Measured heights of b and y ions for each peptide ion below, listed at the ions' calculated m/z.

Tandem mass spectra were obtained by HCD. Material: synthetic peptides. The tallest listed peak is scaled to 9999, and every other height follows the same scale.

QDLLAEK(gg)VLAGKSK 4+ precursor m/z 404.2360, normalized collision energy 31
147.1128[600] [y1]; 210.1343[300] [y4²⁺]; 234.1448[2199] [y2]
244.0928[1400] [b2]; 245.6528[900] [y5²⁺]; 302.1949[1000] [y6²⁺]
351.7291[400] [y7²⁺]; 357.1768[2099] [b3]; 362.2398[500] [y3]
382.2277[600] [y10³⁺]; 419.2613[4899] [y4]; 419.9224[200] [y11³⁺]
470.2609[800] [b4]; 472.7980[1500] [y8²⁺]; 490.2984[9999] [y5]
506.2771[100] [b8²⁺]; 537.3193[900] [y9²⁺]; 541.2980[300] [b5]
572.8379[1999] [y10²⁺]; 603.3824[5800] [y6]; 629.3799[800] [y11²⁺]
670.3406[300] [b6]; 702.4509[2300] [y7]; 944.5887[300] [y8]

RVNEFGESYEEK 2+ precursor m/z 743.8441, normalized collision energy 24
147.1128[6000] [y1]; 276.1554[9999] [y2]; 499.2623[1999] [b4]
655.2933[3999] [y5]; 832.3948[6000] [b7]; 919.4268[1999] [b8]
1082.4901[3999] [b9]; 1211.5327[9999] [b10]; 1340.5753[6000] [b11]

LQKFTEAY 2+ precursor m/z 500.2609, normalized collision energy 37
182.0812[9999] [y1]; 242.1499[1999] [b2]; 253.1183[2199] [y2]
370.2449[300] [b3]; 382.1609[200] [y3]; 483.2086[200] [y4]
517.3133[800] [b4]; 618.3610[200] [b5]; 747.4036[300] [b6]
758.3719[1100] [y6]; 818.4407[200] [b7]; 886.4305[100] [y7]

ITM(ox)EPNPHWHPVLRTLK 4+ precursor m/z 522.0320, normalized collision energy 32
147.1128[900] [y1]; 215.1390[1899] [b2]; 413.7791[3899] [y7²⁺]
461.9384[500] [y11³⁺]; 482.3085[600] [y8²⁺]; 491.2170[200] [b4]
532.3037[1800] [y13³⁺]; 575.3482[900] [y9²⁺]; 624.3297[900] [y15³⁺]
630.4297[1200] [y5]; 643.8777[900] [y10²⁺]; 658.0123[1500] [y16³⁺]
692.4041[5200] [y11²⁺]; 729.4981[500] [y6]; 749.4255[700] [y12²⁺]
797.9519[9999] [y13²⁺]; 826.5509[4599] [y7]; 862.4732[1800] [y14²⁺]
963.6098[1700] [y8]; 1149.6891[600] [y9]

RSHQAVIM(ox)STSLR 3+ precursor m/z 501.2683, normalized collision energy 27
175.1190[303] [y1]; 255.1326[3232] [b4²⁺]; 288.2030[202] [y2]
290.6512[9999] [b5²⁺]; 340.1854[7675] [b6²⁺]; 355.6787[707] [y6²⁺]
375.2350[606] [y3]; 381.1993[1313] [b3]; 396.7274[2221] [b7²⁺]
412.2207[1717] [y7²⁺]; 461.7549[303] [y8²⁺]; 470.2451[2424] [b8²⁺]
476.2827[1010] [y4]; 509.2579[505] [b4]; 513.7611[303] [b9²⁺]
561.3028[101] [y10²⁺]; 563.3148[4646] [y5]; 580.2950[2221] [b5]
679.3634[3838] [b6]; 710.3502[5048] [y6]; 792.4475[909] [b7]
823.4342[3635] [y7]; 922.5026[909] [y8]; 993.5397[505] [y9]

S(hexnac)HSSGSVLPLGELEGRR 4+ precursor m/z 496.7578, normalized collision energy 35
130.0854[300] [y3³⁺]; 175.1190[1500] [y1]; 194.6244[200] [y3²⁺]
315.6877[200] [y5²⁺]; 388.2415[600] [y3]; 408.7198[200] [y7²⁺]
465.2618[300] [y8²⁺]; 513.7881[3100] [y9²⁺]; 565.3042[1000] [y16³⁺]
570.3302[1100] [y10²⁺]; 619.8644[300] [y11²⁺]; 663.3804[600] [y12²⁺]
691.8912[1899] [y13²⁺]; 735.4072[4799] [y14²⁺]; 778.9232[9999] [y15²⁺]
816.4323[700] [y7]; 1026.5691[1200] [y9]

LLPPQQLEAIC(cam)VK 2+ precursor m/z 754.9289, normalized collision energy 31
147.1128[200] [y1]; 227.1754[200] [b2]; 246.1812[100] [y2]
406.2119[200] [y3]; 593.3184[600] [y10²⁺]; 641.8448[9999] [y11²⁺]
719.3756[100] [y6]; 832.4597[100] [y7]; 960.5182[100] [y8]
1185.6296[300] [y10]; 1282.6824[400] [y11]

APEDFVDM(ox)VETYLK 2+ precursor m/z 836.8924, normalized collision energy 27
147.1128[1899] [y1]; 169.0972[3000] [b2]; 260.1969[1999] [y2]
298.1397[2199] [b3]; 413.1667[3701] [b4]; 423.2602[1500] [y3]
524.3079[2500] [y4]; 557.2784[100] [y9²⁺]; 560.2351[2800] [b5]
630.8127[200] [y10²⁺]; 653.3505[1800] [y5]; 659.3035[2400] [b6]
752.4189[1100] [y6]; 752.8474[300] [y12²⁺]; 774.3304[1300] [b7]
801.3738[9999] [y13²⁺]; 899.4543[1700] [y7]; 921.3658[400] [b8]
1014.4812[5800] [y8]; 1020.4343[500] [b9]; 1113.5497[3601] [y9]
1149.4769[600] [b10]; 1250.5245[400] [b11]; 1260.6180[1899] [y10]
1375.6450[2400] [y11]; 1413.5879[300] [b12]; 1504.6876[1700] [y12]
1526.6720[300] [b13]